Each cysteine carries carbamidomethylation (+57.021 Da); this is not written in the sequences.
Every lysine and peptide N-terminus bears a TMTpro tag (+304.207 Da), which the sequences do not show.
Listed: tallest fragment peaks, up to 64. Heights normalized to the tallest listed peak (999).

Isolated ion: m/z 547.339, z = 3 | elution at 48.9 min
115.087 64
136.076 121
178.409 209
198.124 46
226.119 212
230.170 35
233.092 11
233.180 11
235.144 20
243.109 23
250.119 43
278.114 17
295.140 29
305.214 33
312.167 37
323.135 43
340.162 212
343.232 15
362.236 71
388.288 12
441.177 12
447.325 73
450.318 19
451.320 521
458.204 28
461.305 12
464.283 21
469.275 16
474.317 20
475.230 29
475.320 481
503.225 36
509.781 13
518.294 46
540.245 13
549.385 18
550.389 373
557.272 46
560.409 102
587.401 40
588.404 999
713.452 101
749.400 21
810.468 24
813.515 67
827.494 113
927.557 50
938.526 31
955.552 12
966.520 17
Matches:
  GLIPQNYVK (confident, 99%)
Monoisotopic mass: 1638.9954 Da; Explained intensity: 82%; Bonds covered: 8 of 8; Protein match: Rho GTPase-activating protein 10 (ARHGAP10, A1A4S6); Position in protein: 776-784; Taxon: Homo sapiens; Observed mass: 1638.995 Da; Residues whose order the peaks leave open: none
Peak labels:
  588.404 b3
  451.320 y1
  475.320 b2
  550.389 y2
  340.162 int PQN
  226.119 int PQ
  136.076 imm(Y)
  827.494 y4
  560.409 a3
  713.452 y3
  447.325 a2
  362.236 b1
  813.515 b5
  927.557 b6
  198.124 int PQ-CO
  518.294 y6-NH3²⁺
  250.119 int NY-CO
  503.225 int PQNY
  305.214 intact tag
  938.526 y5-NH3
  810.468 y4-NH3
  243.109 int QN
  278.114 int NY
  955.552 y5

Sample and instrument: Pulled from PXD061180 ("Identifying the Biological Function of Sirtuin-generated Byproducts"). Species of origin: Homo sapiens. Conditions of this sample: strain: HCT116; material: cell lysate; extract: soluble fraction after 48-58 °C heat gradient; multiplexed treatments: water control, O-acetyl-ADP-ribose, ADP-ribose, nicotinamide, NAD, AMP (1 mM each). Enzymatic digestion was performed using trypsin. Acquisition: HCD on Orbitrap Fusion Lumos.